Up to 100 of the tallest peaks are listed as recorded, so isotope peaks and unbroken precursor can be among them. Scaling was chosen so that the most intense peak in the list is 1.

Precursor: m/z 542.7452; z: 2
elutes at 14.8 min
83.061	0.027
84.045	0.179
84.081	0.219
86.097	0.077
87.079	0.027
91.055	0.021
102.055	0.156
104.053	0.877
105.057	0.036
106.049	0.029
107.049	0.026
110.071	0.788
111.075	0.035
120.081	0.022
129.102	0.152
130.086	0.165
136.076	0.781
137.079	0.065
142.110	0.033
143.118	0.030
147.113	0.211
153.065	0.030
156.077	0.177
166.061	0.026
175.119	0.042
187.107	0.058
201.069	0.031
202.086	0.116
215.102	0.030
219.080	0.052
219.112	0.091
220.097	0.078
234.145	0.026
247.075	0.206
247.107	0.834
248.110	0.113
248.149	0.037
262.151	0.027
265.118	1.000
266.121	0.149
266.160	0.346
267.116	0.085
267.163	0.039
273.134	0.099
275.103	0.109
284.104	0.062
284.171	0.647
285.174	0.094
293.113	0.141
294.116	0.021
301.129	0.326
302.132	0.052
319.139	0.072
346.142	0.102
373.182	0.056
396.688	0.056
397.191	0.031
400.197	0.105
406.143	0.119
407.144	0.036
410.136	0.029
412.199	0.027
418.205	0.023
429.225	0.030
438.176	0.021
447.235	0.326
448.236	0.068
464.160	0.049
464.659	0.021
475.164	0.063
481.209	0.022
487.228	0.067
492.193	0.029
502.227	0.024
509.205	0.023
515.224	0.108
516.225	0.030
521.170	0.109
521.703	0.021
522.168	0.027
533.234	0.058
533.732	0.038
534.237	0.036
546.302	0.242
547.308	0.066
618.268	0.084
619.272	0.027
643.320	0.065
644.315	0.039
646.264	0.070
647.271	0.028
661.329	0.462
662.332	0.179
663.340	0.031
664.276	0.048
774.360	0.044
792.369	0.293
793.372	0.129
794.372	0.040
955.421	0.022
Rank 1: EYMDVYHK
Confidence: fairly confident, 90%
Calculated monoisotopic mass: 1083.4695 Da; Error: +5.8 ppm; Bond coverage: 6 of 7; Protein: Larval serum protein 1 alpha chain (Lsp1alpha, P11995); Residues: 194-201; Observed mass: 1083.476 Da; Order not fixed by the main ion series: E1-Y2
Fragment ions: 147.11: y1, 284.17: y2, 447.24: y3, 546.30: y4, 661.33: y5, 792.37: y6, 396.69: y6 2+, 293.11: b2, 129.10: y1-H2O, 130.09: y1-NH3, 266.16: y2-H2O, 429.23: y3-H2O, 643.32: y5-H2O, 774.36: y6-H2O, 275.10: b2-H2O, 406.14: b3-H2O, 521.17: b4-H2O, 102.06: a1, 265.12: a2, 187.11: internal DV-CO, 215.10: internal DV, 219.08: internal MD-CO, 247.08: internal MD, 273.13: internal YH-CO, 301.13: internal YH, 346.14: internal MDV, 400.20: internal VYH, 410.14: internal YMD, 509.21: internal YMDV, 515.22: internal DVYH, 84.05: immonium E-H2O, 84.08: immonium K-NH3, 104.05: immonium M, 110.07: immonium H, 136.08: immonium Y, 105.06: immonium M isotope, 111.08: immonium H isotope, 137.08: immonium Y isotope, 266.12: a2 isotope, 267.16: y2-H2O isotope, 285.17: y2 isotope, 294.12: b2 isotope, 302.13: internal YH isotope, 397.19: y6 2+ isotope, 407.14: b3-H2O isotope, 448.24: y3 isotope, 516.23: internal DVYH isotope, 547.31: y4 isotope, 662.33: y5 isotope, 663.34: y5 2nd isotope, 793.37: y6 isotope, 794.37: y6 2nd isotope

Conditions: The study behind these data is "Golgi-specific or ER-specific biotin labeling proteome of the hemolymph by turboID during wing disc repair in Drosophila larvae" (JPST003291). The origin of the sample is Drosophila melanogaster. Experimental condition: material: larval hemolymph; genotype: fat body Mgat2-V5-TurboID (Golgi-targeted); treatment: wing disc ablation. Proteolysis: trypsin. Measured on Q Exactive (HCD).